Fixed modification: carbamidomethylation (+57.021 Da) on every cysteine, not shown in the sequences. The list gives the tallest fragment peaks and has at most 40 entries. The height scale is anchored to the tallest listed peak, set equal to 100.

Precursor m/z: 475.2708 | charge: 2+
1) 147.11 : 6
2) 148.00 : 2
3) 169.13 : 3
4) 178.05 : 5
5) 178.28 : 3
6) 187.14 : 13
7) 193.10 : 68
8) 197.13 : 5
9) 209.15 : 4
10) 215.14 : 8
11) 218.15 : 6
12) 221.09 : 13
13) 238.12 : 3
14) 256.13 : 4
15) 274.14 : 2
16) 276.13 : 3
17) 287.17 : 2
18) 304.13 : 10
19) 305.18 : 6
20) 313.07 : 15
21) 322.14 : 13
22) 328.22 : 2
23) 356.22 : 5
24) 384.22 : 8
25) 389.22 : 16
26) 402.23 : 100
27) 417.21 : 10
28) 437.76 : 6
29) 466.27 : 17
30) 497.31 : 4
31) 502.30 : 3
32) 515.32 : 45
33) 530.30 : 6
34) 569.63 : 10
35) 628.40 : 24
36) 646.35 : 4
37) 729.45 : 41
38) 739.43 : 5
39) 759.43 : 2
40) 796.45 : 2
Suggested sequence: GYTLIPSAK, probability 99%
Modifications: none
Elemental formula: C44H72N10O13
Precursor mass error: -1.0 ppm
Matched intensity: 85%
Backbone bonds with an ion: 7 of 8
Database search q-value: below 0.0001
From protein: Rap guanine nucleotide exchange factor 6 (RAPGEF6, Q8TEU7)
Ions assigned:
1) 147.11 : 6 "y1"
2) 148.00 : 2 "none"
3) 169.13 : 3 "none"
4) 178.05 : 5 "none"
5) 178.28 : 3 "none"
6) 187.14 : 13 "int(TL-CO)"
7) 193.10 : 68 "a2"
8) 197.13 : 5 "int(TL-H2O)"
9) 209.15 : 4 "none"
10) 215.14 : 8 "int(TL)"
11) 218.15 : 6 "y2"
12) 221.09 : 13 "b2"
13) 238.12 : 3 "int(PSA-H2O)"
14) 256.13 : 4 "int(PSA)"
15) 274.14 : 2 "none"
16) 276.13 : 3 "none"
17) 287.17 : 2 "y3-H2O"
18) 304.13 : 10 "b3-H2O"
19) 305.18 : 6 "y3"
20) 313.07 : 15 "none"
21) 322.14 : 13 "b3"
22) 328.22 : 2 "int(TLI)"
23) 356.22 : 5 "y7-H2O(2+)"
24) 384.22 : 8 "y4-H2O"
25) 389.22 : 16 "none"
26) 402.23 : 100 "y4"
27) 417.21 : 10 "b4-H2O"
28) 437.76 : 6 "y8-H2O(2+)"
29) 466.27 : 17 "precursor-H2O(2+)"
30) 497.31 : 4 "y5-H2O"
31) 502.30 : 3 "none"
32) 515.32 : 45 "y5"
33) 530.30 : 6 "b5-H2O"
34) 569.63 : 10 "none"
35) 628.40 : 24 "y6"
36) 646.35 : 4 "none"
37) 729.45 : 41 "y7"
38) 739.43 : 5 "none"
39) 759.43 : 2 "none"
40) 796.45 : 2 "none"

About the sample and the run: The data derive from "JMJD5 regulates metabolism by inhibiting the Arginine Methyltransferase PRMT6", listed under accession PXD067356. Species listed for the study: Homo sapiens and Mus musculus. Experimental condition: genotype: JMJD5 catalytically dead mutant. The proteins underwent trypsin digestion. Tandem mass spectra were obtained on Orbitrap Fusion Lumos by means of HCD fragmentation.